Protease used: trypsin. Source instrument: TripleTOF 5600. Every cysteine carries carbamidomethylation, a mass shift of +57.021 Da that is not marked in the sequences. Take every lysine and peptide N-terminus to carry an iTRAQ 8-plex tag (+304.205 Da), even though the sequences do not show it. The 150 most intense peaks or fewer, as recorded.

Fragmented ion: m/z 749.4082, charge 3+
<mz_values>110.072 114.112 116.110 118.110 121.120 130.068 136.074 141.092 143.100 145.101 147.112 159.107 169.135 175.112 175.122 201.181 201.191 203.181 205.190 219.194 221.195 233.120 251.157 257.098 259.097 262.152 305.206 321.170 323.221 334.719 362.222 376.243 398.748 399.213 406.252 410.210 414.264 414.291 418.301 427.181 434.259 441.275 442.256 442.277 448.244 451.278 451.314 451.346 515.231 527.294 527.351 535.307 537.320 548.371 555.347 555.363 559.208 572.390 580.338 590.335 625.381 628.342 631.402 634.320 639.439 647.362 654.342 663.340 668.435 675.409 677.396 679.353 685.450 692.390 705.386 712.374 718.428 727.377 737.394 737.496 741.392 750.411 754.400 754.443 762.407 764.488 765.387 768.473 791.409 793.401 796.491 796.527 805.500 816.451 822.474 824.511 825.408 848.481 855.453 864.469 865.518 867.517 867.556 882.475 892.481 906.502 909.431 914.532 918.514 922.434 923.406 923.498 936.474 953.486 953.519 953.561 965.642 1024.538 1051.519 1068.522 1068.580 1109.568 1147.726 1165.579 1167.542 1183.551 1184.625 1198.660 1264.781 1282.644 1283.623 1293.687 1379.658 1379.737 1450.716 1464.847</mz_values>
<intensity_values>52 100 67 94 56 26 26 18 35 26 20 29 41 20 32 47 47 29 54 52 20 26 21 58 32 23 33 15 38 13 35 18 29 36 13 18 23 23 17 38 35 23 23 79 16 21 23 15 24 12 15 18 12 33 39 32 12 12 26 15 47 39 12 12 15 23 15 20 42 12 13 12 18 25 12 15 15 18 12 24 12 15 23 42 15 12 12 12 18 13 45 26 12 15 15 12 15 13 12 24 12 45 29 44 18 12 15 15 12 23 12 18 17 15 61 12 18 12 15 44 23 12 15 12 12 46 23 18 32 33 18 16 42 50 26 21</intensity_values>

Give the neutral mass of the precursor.
The neutral mass is 2245.203 Da, from (m/z − 1.00728) × 3.

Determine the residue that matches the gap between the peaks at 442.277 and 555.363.
A residue mass of 113.084, that of leucine or isoleucine (L/I), matches the observed gap of 113.086.

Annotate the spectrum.
- 175.122: y1 +R
- 262.152: y2 +S
- 399.213: y3 +H
- 625.381: y5 +IL
- 882.475: y7 +QE
- 953.519: y8 +A
- 1068.522: y9 +D
- 1183.551: y10 +D
- 1282.644: y11 +V
- 1450.716: y13 +AP
- 442.277: b1 +H
- 555.363: b2 +L
- 668.435: b3 +L
- 334.719: b3 2+
- 796.491: b4 +Q
- 398.748: b4 2+
- 1293.687: b9
- 647.362: b9 2+
- 737.394: y6-NH3
- 864.469: y7-H2O
- 936.474: y8-NH3
- 1051.519: y9-NH3
- 1165.579: y10-H2O
- 527.351: a2
- 427.181: internal PVDD
- 110.072: Imm-H
- 114.112: reporter ion
- 116.110: reporter ion
- 118.110: reporter ion
- 121.120: reporter ion

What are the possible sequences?
HLLQAPVDDAQEILHSR 99%

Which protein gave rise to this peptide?
Protein transport protein SEC23 (SEC23A, A0ABI7X7P2), residues 683 to 699.